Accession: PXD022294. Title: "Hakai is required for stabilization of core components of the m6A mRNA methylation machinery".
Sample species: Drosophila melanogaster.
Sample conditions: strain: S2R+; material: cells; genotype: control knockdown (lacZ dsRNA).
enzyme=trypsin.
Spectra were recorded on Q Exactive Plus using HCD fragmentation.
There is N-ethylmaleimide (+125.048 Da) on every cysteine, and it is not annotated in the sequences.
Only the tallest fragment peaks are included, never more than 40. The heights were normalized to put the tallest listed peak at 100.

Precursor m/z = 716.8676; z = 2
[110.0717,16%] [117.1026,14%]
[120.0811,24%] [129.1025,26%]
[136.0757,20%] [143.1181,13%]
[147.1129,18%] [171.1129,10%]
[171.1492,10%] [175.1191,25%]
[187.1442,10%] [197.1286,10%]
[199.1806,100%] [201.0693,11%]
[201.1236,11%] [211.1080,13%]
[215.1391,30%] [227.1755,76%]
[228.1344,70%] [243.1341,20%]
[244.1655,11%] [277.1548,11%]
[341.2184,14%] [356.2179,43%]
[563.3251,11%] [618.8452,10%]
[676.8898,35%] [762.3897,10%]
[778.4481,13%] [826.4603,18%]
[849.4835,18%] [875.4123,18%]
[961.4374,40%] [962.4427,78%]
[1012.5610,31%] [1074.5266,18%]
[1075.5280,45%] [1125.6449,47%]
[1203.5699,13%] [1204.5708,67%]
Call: AVCNAALEVYVR
Certainty: strong, 90%
Alternatives: nothing close
Calculated mass: 1431.7180 Da
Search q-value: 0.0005
Source protein: Acetyl-CoA carboxylase, isoform A (Acc, A1Z784)
Protein's organism: Drosophila melanogaster
What each peak is: y1+ +R 175.12, y6+ 778.45, y7+ +A 849.48, b2+ +AV 171.11, a2+ 143.12, imm Y 136.08